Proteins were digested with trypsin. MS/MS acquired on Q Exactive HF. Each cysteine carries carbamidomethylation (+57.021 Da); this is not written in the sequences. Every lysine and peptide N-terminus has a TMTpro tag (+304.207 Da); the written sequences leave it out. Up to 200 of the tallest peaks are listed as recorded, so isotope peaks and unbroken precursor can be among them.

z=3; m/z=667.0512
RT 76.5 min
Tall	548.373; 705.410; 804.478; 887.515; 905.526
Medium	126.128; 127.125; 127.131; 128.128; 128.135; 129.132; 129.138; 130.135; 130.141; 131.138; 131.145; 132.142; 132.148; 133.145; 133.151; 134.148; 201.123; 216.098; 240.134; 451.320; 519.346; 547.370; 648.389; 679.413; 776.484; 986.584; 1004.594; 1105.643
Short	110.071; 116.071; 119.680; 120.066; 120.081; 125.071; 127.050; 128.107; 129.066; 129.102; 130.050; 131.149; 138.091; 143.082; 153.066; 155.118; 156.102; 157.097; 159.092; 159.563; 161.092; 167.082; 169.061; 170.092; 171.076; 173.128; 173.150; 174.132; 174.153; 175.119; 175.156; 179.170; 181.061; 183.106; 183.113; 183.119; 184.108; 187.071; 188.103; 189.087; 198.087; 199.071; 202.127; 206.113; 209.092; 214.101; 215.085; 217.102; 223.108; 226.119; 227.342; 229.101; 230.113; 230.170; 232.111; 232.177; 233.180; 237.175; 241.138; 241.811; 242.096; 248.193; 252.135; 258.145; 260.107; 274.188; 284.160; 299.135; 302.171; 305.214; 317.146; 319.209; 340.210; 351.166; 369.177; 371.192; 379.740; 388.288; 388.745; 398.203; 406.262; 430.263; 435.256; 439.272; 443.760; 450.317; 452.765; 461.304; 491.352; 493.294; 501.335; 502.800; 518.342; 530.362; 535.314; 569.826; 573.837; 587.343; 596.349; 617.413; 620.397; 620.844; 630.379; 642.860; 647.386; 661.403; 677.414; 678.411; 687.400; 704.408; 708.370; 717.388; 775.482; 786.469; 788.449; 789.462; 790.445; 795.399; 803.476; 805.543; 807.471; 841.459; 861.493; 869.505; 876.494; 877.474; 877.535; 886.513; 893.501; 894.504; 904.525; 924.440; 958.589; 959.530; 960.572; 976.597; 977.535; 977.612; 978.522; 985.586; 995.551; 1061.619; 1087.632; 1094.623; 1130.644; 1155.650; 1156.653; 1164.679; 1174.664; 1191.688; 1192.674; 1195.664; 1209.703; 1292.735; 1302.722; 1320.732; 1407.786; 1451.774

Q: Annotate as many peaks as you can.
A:
y1 451.320
y2 548.373
y3 679.413
y3++ 340.210
y4 807.471
y5 894.504
y6 995.551
y7 1094.623
y8 1195.664
b1 406.262
b2 519.346
b3 648.389
b4 705.410
b5 804.478
b6 905.526
b7 1004.594
b8 1105.643
b9 1192.674
b10 1320.732
b11 1451.774
y2-H2O 530.362
y3-H2O 661.403
y4-H2O 789.462
y4-NH3 790.445
y5-H2O 876.494
y5-NH3 877.474
y6-H2O 977.535
y6-NH3 978.522
b2-H2O 501.335
b3-H2O 630.379
b4-H2O 687.400
b5-H2O 786.469
b6-H2O 887.515
b7-H2O 986.584
b8-H2O 1087.632
b9-H2O 1174.664
b10-H2O 1302.722
a2 491.352
a3 620.397
a4 677.414
a5 776.484
a6 877.535
a7 976.597
a9 1164.679
a10 1292.735
int. GV-CO 129.102
int. GV 157.097
int. TS-CO 161.092
int. EG-H2O 169.061
int. TS-H2O 171.076
int. VT-CO 173.128
int. VT-H2O 183.113
int. EG 187.071
int. SQ-CO 188.103
int. TS 189.087
int. SQ-H2O 198.087
int. VT 201.123
int. SQ 216.098
int. MP 229.101
int. QM-CO 232.111
int. GVT-H2O 240.134
int. GVT 258.145
int. QM 260.107
int. TVT-H2O 284.160
int. TSQ-H2O 299.135
int. TVT 302.171
int. TSQ 317.146
intact tag 305.214
tag reporter 126.128
tag reporter 127.125
tag reporter 127.131
tag reporter 128.128
tag reporter 128.135
tag reporter 129.132
tag reporter 129.138
tag reporter 130.135
tag reporter 130.141
tag reporter 131.138
tag reporter 131.145
tag reporter 131.149
tag reporter 132.142
tag reporter 132.148
tag reporter 133.145
tag reporter 133.151
tag reporter 134.148
int. VT-CO isotope 174.132
int. VT isotope 202.127
int. SQ isotope 217.102
int. GVT-H2O isotope 241.138

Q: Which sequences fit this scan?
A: {"TIEGVTVTSQMPK": "very strong, 99%"}

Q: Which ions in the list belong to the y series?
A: y1, y2, y3, y4, y5, y6, y7 and y8.

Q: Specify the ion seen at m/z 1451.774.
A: m/z 1451.774 is due to b11, that is, the first 11 residues (TIEGVTVTSQM), charge 1+.